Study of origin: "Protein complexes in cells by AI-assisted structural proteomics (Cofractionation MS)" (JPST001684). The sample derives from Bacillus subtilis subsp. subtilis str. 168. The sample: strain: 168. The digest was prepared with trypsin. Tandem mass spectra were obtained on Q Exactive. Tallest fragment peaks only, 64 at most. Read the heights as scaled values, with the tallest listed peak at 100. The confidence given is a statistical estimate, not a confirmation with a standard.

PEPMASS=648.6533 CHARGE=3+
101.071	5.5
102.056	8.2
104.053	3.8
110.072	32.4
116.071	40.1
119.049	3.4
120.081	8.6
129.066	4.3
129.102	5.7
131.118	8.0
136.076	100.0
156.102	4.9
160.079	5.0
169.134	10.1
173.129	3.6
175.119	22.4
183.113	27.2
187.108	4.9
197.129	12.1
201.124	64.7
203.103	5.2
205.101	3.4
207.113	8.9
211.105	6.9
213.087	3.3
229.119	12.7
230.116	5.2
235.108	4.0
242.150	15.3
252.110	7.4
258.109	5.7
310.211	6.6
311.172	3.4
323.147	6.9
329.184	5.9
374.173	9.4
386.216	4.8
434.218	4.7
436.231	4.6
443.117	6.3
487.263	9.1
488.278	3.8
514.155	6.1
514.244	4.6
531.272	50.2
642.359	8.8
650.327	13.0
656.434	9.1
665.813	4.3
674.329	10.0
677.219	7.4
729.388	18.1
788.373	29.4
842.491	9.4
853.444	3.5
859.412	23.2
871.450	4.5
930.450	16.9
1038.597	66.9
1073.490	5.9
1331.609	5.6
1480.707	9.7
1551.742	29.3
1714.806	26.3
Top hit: LQSLQETAE(me)AANE(me)PMQR
Reliability: 0.90
Modified residues: methylation on E9 and methylation on E13
Formula: C80H134N24O30S
Calculated mass: 1942.9418 Da
Error: -1.9 ppm
Share of listed intensity explained: 24%
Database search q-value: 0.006
Measured neutral mass: 1942.938 Da
Assignments: y4 at 531.272 | y6 at 788.373 | y7 at 859.412 | y1 at 175.119 | y8 at 930.450 | b2 at 242.150 | y5 at 674.329 | imm(E) at 102.056 | b3 at 329.184 | imm(Q) at 101.071 | y3 at 434.218 | y4-17 at 514.244 | b8 at 871.450 | imm(M) at 104.053 | b8-18 at 853.444 | b3-18 at 311.172